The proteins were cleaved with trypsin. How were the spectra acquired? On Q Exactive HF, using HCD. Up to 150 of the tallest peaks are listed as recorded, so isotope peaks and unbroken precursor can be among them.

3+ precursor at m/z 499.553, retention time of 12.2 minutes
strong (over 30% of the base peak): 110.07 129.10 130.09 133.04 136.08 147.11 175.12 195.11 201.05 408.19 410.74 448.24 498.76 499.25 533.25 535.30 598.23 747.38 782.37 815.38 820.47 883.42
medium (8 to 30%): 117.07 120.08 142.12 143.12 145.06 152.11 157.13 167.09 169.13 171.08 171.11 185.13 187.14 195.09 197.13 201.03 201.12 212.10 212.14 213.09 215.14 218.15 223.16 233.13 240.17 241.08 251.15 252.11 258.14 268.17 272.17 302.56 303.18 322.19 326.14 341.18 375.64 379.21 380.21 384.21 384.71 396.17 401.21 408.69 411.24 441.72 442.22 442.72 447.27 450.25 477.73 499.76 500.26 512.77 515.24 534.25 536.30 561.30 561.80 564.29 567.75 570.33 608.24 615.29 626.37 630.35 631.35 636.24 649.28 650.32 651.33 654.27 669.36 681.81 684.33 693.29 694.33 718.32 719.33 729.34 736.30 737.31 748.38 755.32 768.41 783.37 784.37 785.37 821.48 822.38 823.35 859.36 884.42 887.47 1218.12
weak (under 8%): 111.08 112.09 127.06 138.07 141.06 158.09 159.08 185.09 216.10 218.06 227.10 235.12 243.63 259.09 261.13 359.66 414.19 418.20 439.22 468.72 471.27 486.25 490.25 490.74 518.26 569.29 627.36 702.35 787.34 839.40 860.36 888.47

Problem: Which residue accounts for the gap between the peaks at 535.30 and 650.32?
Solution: Spacing 115.02 -> aspartate (D), residue mass 115.03.

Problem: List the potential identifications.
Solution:
#1 SGC[Carbamidomethyl]GHHNPDGVGFR, secure

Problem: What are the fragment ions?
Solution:
110.07,immonium H
111.08,immonium H 13C
112.09,immonium R-NH3
117.07,a2
120.08,immonium F
133.04,immonium C(cam)
145.06,b2
158.09,y1-NH3
175.12,y1
241.08,b5-H2O^2
322.19,y2
375.64,b7^2
379.21,y3
380.21,y3 13C
490.74,y9-H2O^2
518.26,y5-NH3
535.30,y5
536.30,y5 13C
608.24,a6
636.24,b6
650.32,y6
651.33,y6 13C
747.38,y7
748.38,y7 13C

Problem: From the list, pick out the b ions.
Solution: b2, b6 and b7.

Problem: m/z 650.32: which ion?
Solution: The peak at m/z 650.32 belongs to y6, i.e. the last 6 residues (DGVGFR), charge 1+.